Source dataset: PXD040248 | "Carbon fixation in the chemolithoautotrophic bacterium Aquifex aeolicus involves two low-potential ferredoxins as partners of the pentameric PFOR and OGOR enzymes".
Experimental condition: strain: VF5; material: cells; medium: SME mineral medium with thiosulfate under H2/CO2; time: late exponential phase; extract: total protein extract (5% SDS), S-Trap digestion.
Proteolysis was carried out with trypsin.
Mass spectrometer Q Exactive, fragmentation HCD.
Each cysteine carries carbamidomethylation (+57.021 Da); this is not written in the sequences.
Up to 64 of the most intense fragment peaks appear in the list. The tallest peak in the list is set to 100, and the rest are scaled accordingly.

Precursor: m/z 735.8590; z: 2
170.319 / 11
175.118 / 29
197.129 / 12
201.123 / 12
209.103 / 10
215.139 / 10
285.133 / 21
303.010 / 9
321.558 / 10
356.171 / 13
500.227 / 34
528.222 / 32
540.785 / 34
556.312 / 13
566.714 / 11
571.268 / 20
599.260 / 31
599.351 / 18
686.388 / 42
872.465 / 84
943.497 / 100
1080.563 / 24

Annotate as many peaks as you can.
ion	m/z
y1 +R	175.118
y5	599.351
y6 +S	686.388
y7 +W	872.465
y8 +A	943.497
y9 +H	1080.563
y9^2+	540.785
b5	528.222
b6 +A	599.260
a5	500.227
a6	571.268
HA internal	209.103
FH internal	285.133
FHA internal	356.171

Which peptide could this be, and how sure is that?
1) GGEFHAWSPEVVR (very strong, 99%)

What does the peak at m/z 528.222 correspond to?
m/z 528.222 is b5: the first 5 residues (GGEFH), charge 1+.

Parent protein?
Glutamate synthase [NADPH] large chain (gltB, O67512), residues 805 to 817.

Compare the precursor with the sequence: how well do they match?
Since the calculated m/z is 735.8599, the error works out to -1.2 ppm.